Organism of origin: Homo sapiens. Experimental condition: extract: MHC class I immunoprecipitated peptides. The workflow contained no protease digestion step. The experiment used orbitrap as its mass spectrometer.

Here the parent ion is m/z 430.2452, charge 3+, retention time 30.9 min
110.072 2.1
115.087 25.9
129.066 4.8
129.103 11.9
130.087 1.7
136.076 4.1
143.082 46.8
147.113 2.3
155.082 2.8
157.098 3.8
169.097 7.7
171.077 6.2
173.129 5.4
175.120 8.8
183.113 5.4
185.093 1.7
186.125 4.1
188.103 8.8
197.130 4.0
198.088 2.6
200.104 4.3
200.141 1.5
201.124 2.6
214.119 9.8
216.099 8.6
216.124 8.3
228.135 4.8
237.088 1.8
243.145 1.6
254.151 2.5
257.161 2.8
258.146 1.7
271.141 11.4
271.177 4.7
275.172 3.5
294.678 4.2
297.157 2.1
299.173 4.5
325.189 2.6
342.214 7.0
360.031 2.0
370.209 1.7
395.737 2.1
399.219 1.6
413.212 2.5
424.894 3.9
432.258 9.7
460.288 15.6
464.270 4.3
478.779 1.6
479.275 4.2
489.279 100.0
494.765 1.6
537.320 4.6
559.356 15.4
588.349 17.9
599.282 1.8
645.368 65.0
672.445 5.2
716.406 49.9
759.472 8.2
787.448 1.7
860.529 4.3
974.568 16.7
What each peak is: 974.568 = y9+, 460.288 = y4+, 559.356 = y5+, 129.103 = y1-H2O+, 188.103 = a2+, 216.099 = b2+, 759.472 = y7+, 672.445 = y6+, 537.320 = y10++, 860.529 = y8+, 479.275 = y9-NH3++, 275.172 = y2+, 257.161 = y2-H2O+, 198.088 = b2-H2O+, 147.113 = y1+, 297.157 = b3-H2O+, 599.282 = b6-H2O+, 258.146 = y2-NH3+, 130.087 = y1-NH3+, 478.779 = y9-H2O++
Putative IDs:
#1 NTVNTSLVGKQK (99%)
Modifications: none; Elemental formula: C54H97N17O19; Mass error: -0.7 ppm; Matched intensity: 21%; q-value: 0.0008; Protein match: Coiled-coil domain-containing protein 66 (CCDC66, A2RUB6); Protein positions: 123-134; Species: Homo sapiens; Measured neutral mass: 1287.714 Da; Residues whose order the peaks leave open: N1-T2, G9-K10